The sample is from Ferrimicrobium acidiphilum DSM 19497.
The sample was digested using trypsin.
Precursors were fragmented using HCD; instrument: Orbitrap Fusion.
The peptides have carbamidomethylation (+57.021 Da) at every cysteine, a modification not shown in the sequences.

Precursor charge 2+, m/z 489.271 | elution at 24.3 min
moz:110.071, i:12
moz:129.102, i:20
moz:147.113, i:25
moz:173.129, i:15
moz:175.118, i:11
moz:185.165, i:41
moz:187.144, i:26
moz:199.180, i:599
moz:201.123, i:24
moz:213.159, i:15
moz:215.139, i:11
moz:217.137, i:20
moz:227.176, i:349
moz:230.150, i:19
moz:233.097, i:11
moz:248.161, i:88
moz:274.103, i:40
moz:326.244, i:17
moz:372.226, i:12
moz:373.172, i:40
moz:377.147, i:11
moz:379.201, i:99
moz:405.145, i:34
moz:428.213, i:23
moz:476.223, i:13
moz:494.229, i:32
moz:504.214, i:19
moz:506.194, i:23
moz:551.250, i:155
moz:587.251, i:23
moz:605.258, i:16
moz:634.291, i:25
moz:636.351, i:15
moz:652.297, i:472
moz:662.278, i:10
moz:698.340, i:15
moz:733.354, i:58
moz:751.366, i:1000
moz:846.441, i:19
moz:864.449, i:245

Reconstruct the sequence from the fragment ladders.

The 2+ precursor ion, m/z 489.271, has neutral mass 976.527 Da.

Stepping through the y ions from the C-terminus, beginning from water plus a proton (19.018):
y1 147.113: +128.095 = K
y2 248.161: +101.048 = T
y3 379.201: +131.040 = M
y4 494.229: +115.028 = D
y5 551.250: +57.021 = G
y6 652.297: +101.047 = T
y7 751.366: +99.069 = V
y8 864.449: +113.083 = L/I
The whole peptide (MH+) lies 113.09 above the last y ion, matching L/I

From the N-terminus, the b series, with one proton (1.007) as its origin:
b2 227.176: +226.169 = a mass that would fit L/I + L/I
b3 326.244: +99.068 = V

Calculated mass 976.526 Da; matched peptide ILVTGDMTK. The steps do not tell L from I, so the letters chosen there are not shown by the ladders.

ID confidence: 99%
Peaks accounted for: [(147.11, "y1"), (248.16, "y2"), (379.20, "y3"), (494.23, "y4"), (551.25, "y5"), (652.30, "y6"), (751.37, "y7"), (864.45, "y8"), (227.18, "b2"), (326.24, "b3"), (129.10, "y1-H2O"), (230.15, "y2-H2O"), (476.22, "y4-H2O"), (634.29, "y6-H2O"), (733.35, "y7-H2O"), (846.44, "y8-H2O"), (199.18, "a2"), (173.13, "int VT-CO"), (185.17, "int LV-CO"), (201.12, "int VT"), (213.16, "int LV"), (233.10, "int MT"), (274.10, "int TGD"), (373.17, "int VTGD"), (405.15, "int TGDM")]